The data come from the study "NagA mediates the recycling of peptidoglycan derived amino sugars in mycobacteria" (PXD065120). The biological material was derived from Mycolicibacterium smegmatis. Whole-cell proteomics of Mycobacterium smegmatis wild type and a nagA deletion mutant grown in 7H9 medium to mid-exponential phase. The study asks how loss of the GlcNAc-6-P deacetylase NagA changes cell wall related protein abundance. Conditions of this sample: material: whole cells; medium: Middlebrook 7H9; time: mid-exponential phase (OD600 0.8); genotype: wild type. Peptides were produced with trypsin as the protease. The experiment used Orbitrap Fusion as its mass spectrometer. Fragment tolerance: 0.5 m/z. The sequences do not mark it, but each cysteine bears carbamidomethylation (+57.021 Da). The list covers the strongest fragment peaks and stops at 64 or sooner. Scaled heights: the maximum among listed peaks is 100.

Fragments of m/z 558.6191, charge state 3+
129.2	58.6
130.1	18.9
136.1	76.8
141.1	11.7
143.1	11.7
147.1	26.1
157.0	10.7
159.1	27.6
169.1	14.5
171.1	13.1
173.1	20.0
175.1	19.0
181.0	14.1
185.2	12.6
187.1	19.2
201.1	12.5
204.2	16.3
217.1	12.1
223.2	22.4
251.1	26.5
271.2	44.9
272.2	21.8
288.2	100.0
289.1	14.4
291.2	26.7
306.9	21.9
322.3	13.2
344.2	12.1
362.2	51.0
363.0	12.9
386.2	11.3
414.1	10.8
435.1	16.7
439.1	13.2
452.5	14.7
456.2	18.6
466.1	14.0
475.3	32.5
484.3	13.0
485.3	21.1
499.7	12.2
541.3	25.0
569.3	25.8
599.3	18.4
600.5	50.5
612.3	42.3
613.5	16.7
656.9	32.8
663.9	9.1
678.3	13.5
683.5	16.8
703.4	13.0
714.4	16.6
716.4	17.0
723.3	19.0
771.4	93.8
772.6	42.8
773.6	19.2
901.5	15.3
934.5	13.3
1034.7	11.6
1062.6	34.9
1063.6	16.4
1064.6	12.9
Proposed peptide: MRPALSDYQHLASGK
Confidence: 99%
Modified residues: none
Molecular formula: C72H116N22O22S
Calculated mass: 1672.8355 Da
Precursor mass error: -0.0 ppm
Explained intensity: 58%
Cleavages seen: 11 of 14
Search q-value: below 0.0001
Protein: Phosphoribosylaminoimidazole-succinocarboxamide synthase (purC, A0R4I0)
Taxon: Mycolicibacterium smegmatis
Neutral mass: 1672.835 Da
Identified fragments:
129.2 y1-H2O
136.1 imm. Y
147.1 y1
187.1 y2-NH3
204.2 y2
288.2 b2
291.2 y3
306.9 y6²⁺
344.2 y4-H2O
362.2 y4
363.0 y4 13C
386.2 b7²⁺
452.5 y8²⁺
456.2 b4
475.3 y5
569.3 b5
600.5 b10²⁺
612.3 y6
613.5 y6 13C
656.9 b11²⁺
683.5 b12-H2O²⁺
771.4 b7
772.6 b7 13C
934.5 b8
1062.6 b9
1063.6 b9 13C